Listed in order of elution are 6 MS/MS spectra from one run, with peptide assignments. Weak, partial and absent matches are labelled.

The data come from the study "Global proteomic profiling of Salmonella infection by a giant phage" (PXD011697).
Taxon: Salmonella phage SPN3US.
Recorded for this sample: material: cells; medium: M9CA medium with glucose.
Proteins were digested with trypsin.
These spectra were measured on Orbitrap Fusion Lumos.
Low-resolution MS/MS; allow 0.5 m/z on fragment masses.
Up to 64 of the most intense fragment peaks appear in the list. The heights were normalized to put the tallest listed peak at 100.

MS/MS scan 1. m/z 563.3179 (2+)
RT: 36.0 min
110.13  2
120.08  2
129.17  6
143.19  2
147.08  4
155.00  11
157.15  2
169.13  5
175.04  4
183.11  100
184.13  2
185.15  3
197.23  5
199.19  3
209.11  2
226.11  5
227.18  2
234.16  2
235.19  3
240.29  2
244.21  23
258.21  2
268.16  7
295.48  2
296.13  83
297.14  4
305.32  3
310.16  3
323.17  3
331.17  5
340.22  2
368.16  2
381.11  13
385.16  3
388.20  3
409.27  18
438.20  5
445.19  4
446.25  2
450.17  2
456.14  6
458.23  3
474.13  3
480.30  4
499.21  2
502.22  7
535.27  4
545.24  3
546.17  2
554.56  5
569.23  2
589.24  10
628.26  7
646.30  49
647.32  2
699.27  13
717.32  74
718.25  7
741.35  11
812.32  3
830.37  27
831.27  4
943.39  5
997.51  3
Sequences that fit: no reliable match

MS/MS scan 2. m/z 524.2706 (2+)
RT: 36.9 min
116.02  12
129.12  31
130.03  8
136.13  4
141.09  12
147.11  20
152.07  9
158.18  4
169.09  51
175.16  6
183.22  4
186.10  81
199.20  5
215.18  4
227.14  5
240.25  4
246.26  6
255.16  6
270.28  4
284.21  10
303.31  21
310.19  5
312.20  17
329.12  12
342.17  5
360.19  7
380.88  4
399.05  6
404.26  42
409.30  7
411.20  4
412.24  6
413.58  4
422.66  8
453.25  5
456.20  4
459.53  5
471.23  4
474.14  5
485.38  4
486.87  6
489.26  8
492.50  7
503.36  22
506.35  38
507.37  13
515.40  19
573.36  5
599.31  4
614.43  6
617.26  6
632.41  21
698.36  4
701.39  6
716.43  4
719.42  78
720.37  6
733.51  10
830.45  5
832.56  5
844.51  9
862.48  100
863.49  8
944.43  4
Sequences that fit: unassigned

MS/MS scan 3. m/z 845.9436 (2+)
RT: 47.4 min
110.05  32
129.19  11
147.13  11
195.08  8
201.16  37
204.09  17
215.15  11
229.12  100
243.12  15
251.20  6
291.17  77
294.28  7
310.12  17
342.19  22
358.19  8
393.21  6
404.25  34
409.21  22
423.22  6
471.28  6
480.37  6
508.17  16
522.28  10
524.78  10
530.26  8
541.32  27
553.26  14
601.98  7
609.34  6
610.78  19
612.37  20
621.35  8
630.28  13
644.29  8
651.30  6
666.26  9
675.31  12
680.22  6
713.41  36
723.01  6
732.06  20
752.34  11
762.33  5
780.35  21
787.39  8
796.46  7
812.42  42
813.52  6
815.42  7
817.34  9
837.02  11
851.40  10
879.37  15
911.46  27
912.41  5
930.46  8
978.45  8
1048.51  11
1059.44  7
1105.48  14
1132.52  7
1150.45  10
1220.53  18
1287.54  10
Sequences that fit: unknown

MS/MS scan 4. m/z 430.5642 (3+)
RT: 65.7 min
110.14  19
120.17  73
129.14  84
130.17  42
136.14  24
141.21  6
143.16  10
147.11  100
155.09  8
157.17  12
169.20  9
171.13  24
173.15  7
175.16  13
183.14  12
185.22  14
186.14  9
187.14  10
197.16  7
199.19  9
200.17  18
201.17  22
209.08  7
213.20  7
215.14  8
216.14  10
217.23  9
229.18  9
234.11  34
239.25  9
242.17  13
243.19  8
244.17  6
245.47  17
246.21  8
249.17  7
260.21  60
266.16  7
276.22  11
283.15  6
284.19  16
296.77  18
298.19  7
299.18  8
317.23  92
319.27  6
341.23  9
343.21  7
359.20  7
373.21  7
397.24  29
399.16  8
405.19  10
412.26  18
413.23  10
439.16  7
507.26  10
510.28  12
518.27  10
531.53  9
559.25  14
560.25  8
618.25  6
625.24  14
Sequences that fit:
1. FKELFDLYSK (very likely)
PTMs: none
Chemical formula: C63H92N12O17
Precursor mass error: +0.3 ppm
Residues whose order the peaks leave open: F1-K2
Ion assignments: 120.17 = immonium F, 129.14 = y1-H2O, 136.14 = immonium Y, 147.11 = y1, 216.14 = y2-H2O, 234.11 = y2, 276.22 = b2, 397.24 = y3, 405.19 = b3, 510.28 = y4, 518.27 = b4, 625.24 = y5

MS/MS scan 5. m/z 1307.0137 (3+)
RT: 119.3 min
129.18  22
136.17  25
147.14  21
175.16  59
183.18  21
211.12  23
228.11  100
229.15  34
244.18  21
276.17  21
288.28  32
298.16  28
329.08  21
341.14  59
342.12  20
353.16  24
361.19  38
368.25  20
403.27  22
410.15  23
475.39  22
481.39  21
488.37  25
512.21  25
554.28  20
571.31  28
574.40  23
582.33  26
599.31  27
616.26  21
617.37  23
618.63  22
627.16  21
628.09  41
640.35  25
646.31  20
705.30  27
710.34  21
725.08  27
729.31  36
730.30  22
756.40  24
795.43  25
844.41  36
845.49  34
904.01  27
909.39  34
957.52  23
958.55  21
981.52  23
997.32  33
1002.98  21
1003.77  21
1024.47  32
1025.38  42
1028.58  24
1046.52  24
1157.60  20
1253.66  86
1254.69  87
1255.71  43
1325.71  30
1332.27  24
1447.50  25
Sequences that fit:
1. DQLAVLASPNGTLDEVHHSLLLRGVQEAWEAHREK (toss-up)
Ion assignments: 129.18 = y1-H2O, 147.14 = y1, 244.18 = b2, 276.17 = y2, 329.08 = a3, 410.15 = b4-H2O, 640.35 = y5 or b6, 981.52 = a10, 1447.50 = b27^2+

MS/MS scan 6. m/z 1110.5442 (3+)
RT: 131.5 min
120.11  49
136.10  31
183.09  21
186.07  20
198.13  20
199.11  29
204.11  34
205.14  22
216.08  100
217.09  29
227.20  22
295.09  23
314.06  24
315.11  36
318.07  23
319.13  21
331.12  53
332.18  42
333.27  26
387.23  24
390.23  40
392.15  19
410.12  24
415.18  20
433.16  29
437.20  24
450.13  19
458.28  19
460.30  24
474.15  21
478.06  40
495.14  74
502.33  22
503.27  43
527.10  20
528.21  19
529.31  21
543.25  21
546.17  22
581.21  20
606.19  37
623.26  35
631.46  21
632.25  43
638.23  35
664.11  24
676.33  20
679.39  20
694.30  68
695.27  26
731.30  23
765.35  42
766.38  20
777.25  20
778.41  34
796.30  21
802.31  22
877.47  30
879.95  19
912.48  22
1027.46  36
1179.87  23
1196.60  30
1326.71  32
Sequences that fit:
1. KSTYDVSHHSAIC(cam)GVTGDYYRISATYHIK (long shot)
Ion assignments: 136.10 = immonium Y, 198.13 = b2-H2O, 199.11 = b2-NH3 or y3^2+, 216.08 = b2, 331.12 = y5^2+, 410.12 = y7^2+, 543.25 = y4-NH3, 664.11 = b12^2+, 676.33 = b6-H2O, 694.30 = b6, 695.27 = b6 iso1, 765.35 = y12^2+, 802.31 = y7-NH3, 912.48 = y24^3+, 1326.71 = b12